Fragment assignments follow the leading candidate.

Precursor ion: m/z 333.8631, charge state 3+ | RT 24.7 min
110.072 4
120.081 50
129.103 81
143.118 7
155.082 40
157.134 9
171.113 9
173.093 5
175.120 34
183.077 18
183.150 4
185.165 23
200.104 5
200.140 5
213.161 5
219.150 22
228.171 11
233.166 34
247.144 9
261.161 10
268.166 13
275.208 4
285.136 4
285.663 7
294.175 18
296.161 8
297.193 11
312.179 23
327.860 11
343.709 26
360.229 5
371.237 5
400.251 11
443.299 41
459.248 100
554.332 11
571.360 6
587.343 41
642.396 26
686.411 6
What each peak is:
* 110.072 = immonium H
* 120.081 = immonium F
* 173.093 = a2
* 175.120 = y1
* 183.077 = b2-H2O
* 185.165 = int IV-CO
* 213.161 = int IV
* 228.171 = int VK
* 285.136 = int FH
* 285.663 = y4-NH3 2+
* 294.175 = y4 2+
* 296.161 = b3-H2O
* 312.179 = y2
* 327.860 = precursor-H2O 3+
* 343.709 = y5 2+
* 400.251 = y6 2+
* 459.248 = y3
* 587.343 = y4
* 686.411 = y5
Sequence: EAIVKFHR, very high
Modified residues: none; Chemical formula: C46H74N14O11; Calculated mass: 998.5661 Da; Bonds covered: 6 of 7; Taxon: Homo sapiens

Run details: Species sampled: Homo sapiens. Enzyme used for proteolysis: trypsin. The fragments were produced by HCD.